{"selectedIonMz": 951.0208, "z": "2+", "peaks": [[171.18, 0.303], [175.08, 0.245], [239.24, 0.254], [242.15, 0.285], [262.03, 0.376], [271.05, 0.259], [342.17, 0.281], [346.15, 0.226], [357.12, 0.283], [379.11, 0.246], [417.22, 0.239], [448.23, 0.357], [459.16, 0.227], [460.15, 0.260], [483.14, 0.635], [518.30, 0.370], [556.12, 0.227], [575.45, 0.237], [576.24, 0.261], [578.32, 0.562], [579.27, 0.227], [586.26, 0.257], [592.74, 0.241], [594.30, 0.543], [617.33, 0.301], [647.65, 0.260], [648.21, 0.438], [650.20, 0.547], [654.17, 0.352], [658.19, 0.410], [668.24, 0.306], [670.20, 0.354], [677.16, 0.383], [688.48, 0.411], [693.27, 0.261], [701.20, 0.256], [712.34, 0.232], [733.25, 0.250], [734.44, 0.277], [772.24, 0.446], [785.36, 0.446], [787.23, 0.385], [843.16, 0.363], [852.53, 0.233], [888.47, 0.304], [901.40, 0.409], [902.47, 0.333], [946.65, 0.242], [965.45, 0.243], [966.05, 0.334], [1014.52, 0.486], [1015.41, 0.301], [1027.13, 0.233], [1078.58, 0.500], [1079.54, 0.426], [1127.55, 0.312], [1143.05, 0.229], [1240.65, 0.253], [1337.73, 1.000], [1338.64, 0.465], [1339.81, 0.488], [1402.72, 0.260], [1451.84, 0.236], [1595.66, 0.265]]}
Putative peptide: QLSGNPLLLTMM(ox)AILNR
How sure: 0.65
Other contenders: QLSGNPLLLTM(ox)MAILNR - 0.25
Fragment ions under the best match:
| m/z | ion |
|---|---|
| 175.08 | y1 |
| 586.26 | y5 |
| 733.25 | y6 |
| 965.45 | y8 |
| 1078.58 | y9 |
| 787.23 | y14++ |
| 242.15 | b2 |
| 271.05 | y2-H2O |
| 693.27 | b7-NH3 |
| 483.14 | b5-NH3 or y8++ |
| 1079.54 | y9 13C |

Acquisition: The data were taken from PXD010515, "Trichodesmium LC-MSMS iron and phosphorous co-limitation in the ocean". The sample originates from Trichodesmium erythraeum IMS101. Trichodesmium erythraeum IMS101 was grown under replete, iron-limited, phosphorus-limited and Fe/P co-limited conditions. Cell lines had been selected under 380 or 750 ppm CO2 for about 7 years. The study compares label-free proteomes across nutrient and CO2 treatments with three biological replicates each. Recorded for this sample: strain: IMS101. Proteins were subjected to digestion with trypsin. Acquired on Orbitrap Fusion. MS2 resolution: low (0.5 m/z tolerance).